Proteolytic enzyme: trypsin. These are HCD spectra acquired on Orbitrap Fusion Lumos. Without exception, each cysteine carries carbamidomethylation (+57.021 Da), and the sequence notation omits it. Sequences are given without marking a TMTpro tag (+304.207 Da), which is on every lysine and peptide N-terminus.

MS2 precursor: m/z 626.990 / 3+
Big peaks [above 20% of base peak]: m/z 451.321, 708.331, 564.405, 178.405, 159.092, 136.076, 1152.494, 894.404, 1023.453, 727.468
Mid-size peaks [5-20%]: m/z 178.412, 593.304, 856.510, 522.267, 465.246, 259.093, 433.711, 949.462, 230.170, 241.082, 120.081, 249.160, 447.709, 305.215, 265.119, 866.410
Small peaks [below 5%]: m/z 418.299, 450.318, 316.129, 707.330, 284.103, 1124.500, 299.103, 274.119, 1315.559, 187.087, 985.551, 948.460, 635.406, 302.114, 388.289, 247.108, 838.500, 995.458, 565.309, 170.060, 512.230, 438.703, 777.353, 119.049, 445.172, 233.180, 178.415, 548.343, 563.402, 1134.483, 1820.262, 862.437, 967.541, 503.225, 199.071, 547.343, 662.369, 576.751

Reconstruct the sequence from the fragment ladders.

The neutral mass of the precursor (m/z 626.990, 3+) is 1877.948 Da.

Stepping through the y ions from the C-terminus, beginning from water plus a proton (19.018):
y1 451.321: +432.303 = K(+304.21)
y2 564.405: +113.084 = L/I
y3 727.468: +163.063 = Y
y4 856.510: +129.042 = E
y5 985.551: +129.041 = E
From the end of the y ladder to the whole peptide (MH+): 893.40 = unidentified residues

b series from the N-terminal end, starting value H+ (1.007):
b1 465.246: +464.239 = C(+57.02) with the terminal +304.21
b2 522.267: +57.021 = G
b3 593.304: +71.037 = A
b4 708.331: +115.027 = D
b5 894.404: +186.073 = W
b6 1023.453: +129.049 = E
b7 1152.494: +129.041 = E
b8 1315.559: +163.065 = Y
Going from the last b ion to the whole peptide (MH+ minus water): 545.39 = possibly K(+304.21) + L/I (order not shown)

We match the spectrum to CGADWEEYIK, calculated mass 1877.948 Da. The masses do not tell L from I, so that choice is not read from the ladders.

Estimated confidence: firm
Marked peaks: 451.32: y1; 564.41: y2; 727.47: y3; 856.51: y4; 985.55: y5; 465.25: b1; 522.27: b2; 593.30: b3; 708.33: b4; 894.40: b5; 1023.45: b6; 1152.49: b7; 1315.56: b8; 838.50: y4-H2O; 967.54: y5-H2O; 1134.48: b7-H2O; 565.31: a3; 866.41: a5; 995.46: a6; 1124.50: a7; 241.08: int. EE-H2O; 259.09: int. EE; 274.12: int. DW-CO; 302.11: int. DW; 316.13: int. WE; 445.17: int. WEE; 136.08: immonium Y; 159.09: immonium W; 305.22: cleaved tag